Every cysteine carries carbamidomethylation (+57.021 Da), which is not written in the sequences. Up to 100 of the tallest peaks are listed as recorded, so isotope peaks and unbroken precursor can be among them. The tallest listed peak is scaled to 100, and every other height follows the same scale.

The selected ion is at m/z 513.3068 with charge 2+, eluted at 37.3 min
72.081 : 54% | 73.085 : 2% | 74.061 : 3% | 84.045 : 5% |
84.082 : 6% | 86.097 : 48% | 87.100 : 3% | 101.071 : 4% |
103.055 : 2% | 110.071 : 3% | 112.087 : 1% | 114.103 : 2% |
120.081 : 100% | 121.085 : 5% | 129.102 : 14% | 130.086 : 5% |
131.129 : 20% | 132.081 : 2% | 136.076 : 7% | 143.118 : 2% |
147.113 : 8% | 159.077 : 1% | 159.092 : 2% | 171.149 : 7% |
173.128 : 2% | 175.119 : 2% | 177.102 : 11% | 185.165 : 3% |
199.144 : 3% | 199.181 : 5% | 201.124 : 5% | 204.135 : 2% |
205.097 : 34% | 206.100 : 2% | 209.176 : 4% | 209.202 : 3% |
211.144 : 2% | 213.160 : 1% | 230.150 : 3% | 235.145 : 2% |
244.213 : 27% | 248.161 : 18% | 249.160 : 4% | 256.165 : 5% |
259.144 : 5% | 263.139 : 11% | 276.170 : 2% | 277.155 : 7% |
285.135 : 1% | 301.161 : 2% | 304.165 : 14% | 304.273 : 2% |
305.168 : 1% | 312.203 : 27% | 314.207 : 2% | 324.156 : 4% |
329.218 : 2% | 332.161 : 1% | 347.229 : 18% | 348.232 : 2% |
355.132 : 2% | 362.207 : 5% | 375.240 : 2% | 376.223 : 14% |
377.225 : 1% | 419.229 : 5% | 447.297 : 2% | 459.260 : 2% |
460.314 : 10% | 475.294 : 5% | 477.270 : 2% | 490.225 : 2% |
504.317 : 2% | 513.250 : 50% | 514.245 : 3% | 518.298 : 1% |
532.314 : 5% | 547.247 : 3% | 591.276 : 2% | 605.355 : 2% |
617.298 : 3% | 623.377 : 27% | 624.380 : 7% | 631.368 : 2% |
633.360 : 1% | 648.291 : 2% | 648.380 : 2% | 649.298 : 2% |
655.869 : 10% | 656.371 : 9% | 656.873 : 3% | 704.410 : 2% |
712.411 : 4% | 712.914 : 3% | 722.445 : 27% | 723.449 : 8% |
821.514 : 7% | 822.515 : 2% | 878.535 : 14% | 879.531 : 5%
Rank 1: FGVVYIVTK
Confidence in the match: secure
Molecular formula: C51H80N10O12; Calculated monoisotopic mass: 1024.5957 Da; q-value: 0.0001; Protein: Clathrin heavy chain (TGGT1_290950, A0A125YSB0); Neutral mass: 1024.599 Da; Residues the ladder does not order: none
Peak assignments:
y1	147.113
y2	248.161
y3	347.229
y4	460.314
y5	623.377
y6	722.445
y7	821.514
y8	878.535
b2	205.097
b3	304.165
y1-H2O	129.102
y1-NH3	130.086
y2-H2O	230.150
y3-H2O	329.218
a2	177.102
a3	276.170
VV-CO internal	171.149
VT-CO internal	173.128
IV-CO internal	185.165
VV internal	199.144
VT internal	201.124
IV internal	213.160
VY-CO internal	235.145
YI-CO internal	249.160
GVV internal	256.165
VY internal	263.139
YI internal	277.155
IVT internal	314.207
VVY internal	362.207
VYI internal	376.223
GVVY internal	419.229
VVYI internal	475.294
YIVT internal	477.270
Imm-V	72.081
Imm-T	74.061
Imm-K-NH3	84.082
Imm-L/I	86.097
Imm-F	120.081
Imm-Y	136.076
Imm-V 13C	73.085
Imm-L/I 13C	87.100
Imm-F 13C	121.085
b2 13C	206.100
b3 13C	305.168
y3 13C	348.232
VYI internal 13C	377.225
y5 13C	624.380
y6 13C	723.449
y7 13C	822.515
y8 13C	879.531

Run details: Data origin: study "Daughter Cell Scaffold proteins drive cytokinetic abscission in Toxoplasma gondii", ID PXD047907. Material from Toxoplasma gondii GT1 was analysed. Experimental condition: material: tachyzoites. Digestion protease: trypsin. The experiment used Q Exactive as its mass spectrometer.